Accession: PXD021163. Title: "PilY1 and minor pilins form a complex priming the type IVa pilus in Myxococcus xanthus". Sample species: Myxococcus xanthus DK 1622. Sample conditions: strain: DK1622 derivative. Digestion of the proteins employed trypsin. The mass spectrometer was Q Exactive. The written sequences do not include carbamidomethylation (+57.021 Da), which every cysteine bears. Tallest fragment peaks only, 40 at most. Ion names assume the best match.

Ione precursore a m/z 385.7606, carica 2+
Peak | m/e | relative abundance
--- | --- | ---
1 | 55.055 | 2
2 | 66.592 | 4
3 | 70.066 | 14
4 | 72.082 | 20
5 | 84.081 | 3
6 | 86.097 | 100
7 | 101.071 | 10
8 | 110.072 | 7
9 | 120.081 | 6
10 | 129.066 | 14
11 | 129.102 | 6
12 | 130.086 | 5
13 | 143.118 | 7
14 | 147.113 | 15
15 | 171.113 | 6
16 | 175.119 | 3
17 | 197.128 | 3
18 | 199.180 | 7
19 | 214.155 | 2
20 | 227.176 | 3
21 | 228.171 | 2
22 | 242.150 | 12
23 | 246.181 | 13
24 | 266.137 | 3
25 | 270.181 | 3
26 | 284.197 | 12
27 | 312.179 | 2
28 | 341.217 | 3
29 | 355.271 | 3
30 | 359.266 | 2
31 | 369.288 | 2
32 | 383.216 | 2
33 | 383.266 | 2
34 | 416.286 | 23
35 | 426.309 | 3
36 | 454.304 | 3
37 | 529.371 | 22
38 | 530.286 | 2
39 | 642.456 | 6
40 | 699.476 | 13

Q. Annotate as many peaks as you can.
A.
72.082: imm. V
84.081: imm. K-NH3
86.097: imm. L/I
101.071: a2
129.066: b2
129.102: y1-H2O
130.086: y1-NH3
143.118: internal GL-CO
147.113: y1
171.113: internal GL
199.180: internal LL-CO
214.155: a3
227.176: internal LL
228.171: y2-H2O
242.150: b3
246.181: y2
270.181: internal GLV
284.197: internal GLL
341.217: internal GLLG
359.266: y3
383.266: internal LGLV
416.286: y4
529.371: y5
642.456: y6
699.476: y7

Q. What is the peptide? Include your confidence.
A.
1) AGLLGLVK: 99%

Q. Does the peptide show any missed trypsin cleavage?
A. None present.

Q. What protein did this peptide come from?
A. Oxidoreductase, short chain dehydrogenase/reductase family (MXAN_0915, Q1DDU7), residues 157 to 164.